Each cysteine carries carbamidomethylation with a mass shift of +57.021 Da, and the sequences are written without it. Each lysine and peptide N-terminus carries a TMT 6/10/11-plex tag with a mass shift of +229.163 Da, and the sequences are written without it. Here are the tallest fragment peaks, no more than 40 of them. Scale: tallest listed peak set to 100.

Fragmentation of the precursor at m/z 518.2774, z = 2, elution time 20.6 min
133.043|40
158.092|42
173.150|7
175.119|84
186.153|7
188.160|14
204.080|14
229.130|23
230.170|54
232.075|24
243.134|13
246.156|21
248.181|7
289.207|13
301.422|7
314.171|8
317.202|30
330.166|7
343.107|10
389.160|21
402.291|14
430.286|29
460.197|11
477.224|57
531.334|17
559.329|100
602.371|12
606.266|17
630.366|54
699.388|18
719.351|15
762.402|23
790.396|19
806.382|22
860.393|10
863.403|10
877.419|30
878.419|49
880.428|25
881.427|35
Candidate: SLEACAR
Reliability: confident
Mods: only the fixed ones; Molecular formula: C39[13C]4H75N12[15N]O14S; Monoisotopic mass: 1034.5382 Da; Backbone bonds with an ion: 6 of 6; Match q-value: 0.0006; Protein match: Coiled-coil domain-containing protein 177 (Ccdc177, Q3UHB8)
Peak assignments: 133.043 (C(cam) immonium), 158.092 (y1-NH3+), 175.119 (y1+), 204.080 (internal AC-CO), 229.130 (y2-NH3+), 230.170 (tag ion), 232.075 (internal AC), 243.134 (internal LE), 246.156 (y2+), 289.207 (a1+), 314.171 (internal LEA), 317.202 (b1+), 389.160 (y3-NH3+), 402.291 (a2+), 430.286 (b2+), 460.197 (y4-NH3+), 477.224 (y4+), 531.334 (a3+), 559.329 (b3+), 602.371 (a4+), 606.266 (y5+), 630.366 (b4+), 719.351 (y6+), 762.402 (a5+), 790.396 (b5+)

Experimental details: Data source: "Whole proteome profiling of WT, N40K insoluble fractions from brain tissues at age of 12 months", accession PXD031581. Derived from Mus musculus. Sample details: run type: fraction series; material: hippocampus; time: 12 months of age; extract: RIPA-insoluble fraction (8 M urea, 2% SDS); tmt mix: wild type and N40K transgenic; fraction: 32. Protein cleavage by trypsin. Instrument = Q Exactive HF; fragmentation = HCD.